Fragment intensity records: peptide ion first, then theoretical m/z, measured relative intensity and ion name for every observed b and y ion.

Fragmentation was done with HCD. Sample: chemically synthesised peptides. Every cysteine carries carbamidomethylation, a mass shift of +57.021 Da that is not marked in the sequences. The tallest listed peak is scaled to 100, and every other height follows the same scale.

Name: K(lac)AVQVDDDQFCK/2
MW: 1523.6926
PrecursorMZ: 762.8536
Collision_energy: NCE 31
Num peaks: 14
147.113 28 y1+
272.160 100 b2+
307.143 1 y2+
371.229 96 b3+
414.709 16 b7++
472.222 2 b8++
499.287 22 b4+
536.251 3 b9++
598.356 2 b5+
662.796 6 y11++
689.801 1 b11++
713.383 1 b6+
1026.420 7 y8+
1071.495 3 b9+

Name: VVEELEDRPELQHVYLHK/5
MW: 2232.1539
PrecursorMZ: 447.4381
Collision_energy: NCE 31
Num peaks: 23
147.113 100 y1+
199.144 40 b2+
284.172 9 y2+
328.187 25 b3+
330.197 10 y5++
397.256 3 y3+
398.727 22 y6++
421.900 6 y10+++
457.229 25 b4+
462.756 1 y7++
473.933 3 y11+++
512.276 42 y12+++
519.298 15 y8++
555.290 54 y13+++
560.319 8 y4+
570.313 3 b5+
592.985 5 y14+++
632.346 53 y10++
635.999 1 y15+++
659.388 14 y5+
699.356 3 b6+
719.365 2 b12++
796.446 5 y6+

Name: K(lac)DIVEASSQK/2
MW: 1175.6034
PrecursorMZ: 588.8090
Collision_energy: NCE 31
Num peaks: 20
147.113 30 y1+
275.171 12 y2+
316.150 100 b2+
329.176 2 b5++
362.203 16 y3+
364.695 1 b6++
429.234 71 b3+
449.235 23 y4+
515.756 2 b9++
520.273 25 y5+
528.303 11 b4+
649.315 62 y6+
657.345 2 b5+
728.383 3 b6+
748.384 63 y7+
815.415 1 b7+
861.468 55 y8+
902.447 1 b8+
976.495 34 y9+
1030.505 1 b9+

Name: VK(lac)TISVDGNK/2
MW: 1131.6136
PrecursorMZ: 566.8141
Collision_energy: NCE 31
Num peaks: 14
147.113 6 y1+
261.156 4 y2+
300.192 50 b2+
318.177 22 y3+
401.239 14 b3+
433.204 16 y4+
514.324 3 b4+
517.280 8 y9++
532.273 13 y5+
601.356 1 b5+
619.305 31 y6+
732.389 21 y7+
833.436 100 y8+
1033.552 10 y9+

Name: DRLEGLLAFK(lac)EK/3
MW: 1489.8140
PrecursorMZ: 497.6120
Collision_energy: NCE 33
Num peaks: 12
147.113 12 y1+
276.155 12 y2+
312.174 3 y4++
476.271 38 y3+
514.262 9 b4+
571.283 59 b5+
623.340 51 y4+
684.367 100 b6+
694.377 64 y5+
797.452 29 b7+
807.461 14 y6+
868.489 5 b8+

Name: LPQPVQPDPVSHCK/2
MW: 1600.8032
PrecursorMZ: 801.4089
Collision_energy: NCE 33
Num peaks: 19
147.113 13 y1+
211.144 24 b2+
307.143 33 y2+
339.203 23 b3+
444.202 18 y3+
531.234 26 y4+
534.251 4 y9++
535.324 7 b5+
632.311 16 y11++
663.382 14 b6+
727.356 100 y6+
728.356 36 b13++
744.867 11 y13++
842.383 6 y7+
875.462 10 b8+
939.435 90 y8+
1067.494 4 y9+
1166.562 11 y10+
1263.615 87 y11+

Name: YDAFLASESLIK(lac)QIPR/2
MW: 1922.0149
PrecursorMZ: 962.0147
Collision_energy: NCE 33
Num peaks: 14
175.119 79 y1+
272.172 81 y2+
279.098 53 b2+
350.135 65 b3+
385.256 21 y3+
513.314 20 y4+
713.430 35 y5+
826.515 30 y6+
939.599 20 y7+
1026.631 42 y8+
1155.673 34 y9+
1242.705 97 y10+
1313.742 100 y11+
1426.826 46 y12+

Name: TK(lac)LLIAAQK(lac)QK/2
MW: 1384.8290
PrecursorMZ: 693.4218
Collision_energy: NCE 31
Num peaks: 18
147.113 25 y1+
275.171 5 y2+
302.171 100 b2+
373.214 1 y6++
415.255 75 b3+
475.287 14 y3+
528.339 22 b4+
603.346 15 y4+
641.423 4 b5+
674.383 28 y5+
745.420 61 y6+
783.497 1 b7+
858.504 44 y7+
911.556 2 b8+
971.588 42 y8+
1084.672 47 y9+
1239.731 1 b10+
1284.789 1 y10+

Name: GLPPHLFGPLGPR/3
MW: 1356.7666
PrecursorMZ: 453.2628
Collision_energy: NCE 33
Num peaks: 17
171.113 25 b2+
175.119 36 y1+
270.169 19 y5++
272.172 10 y2+
298.679 3 y6++
329.193 39 y3+
442.277 38 y4+
497.285 47 y9++
502.277 11 b5+
539.330 21 y5+
545.811 25 y10++
594.338 44 y11++
596.352 55 y6+
743.420 100 y7+
856.504 73 y8+
993.563 30 y9+
1090.616 13 y10+

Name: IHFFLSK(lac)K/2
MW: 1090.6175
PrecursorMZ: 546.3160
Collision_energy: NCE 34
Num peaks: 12
147.113 37 y1+
251.150 100 b2+
347.229 40 y2+
398.219 25 b3+
434.261 40 y3+
489.774 55 y7++
545.287 12 b4+
547.345 29 y4+
658.371 6 b5+
694.413 46 y5+
841.482 92 y6+
945.519 7 b7+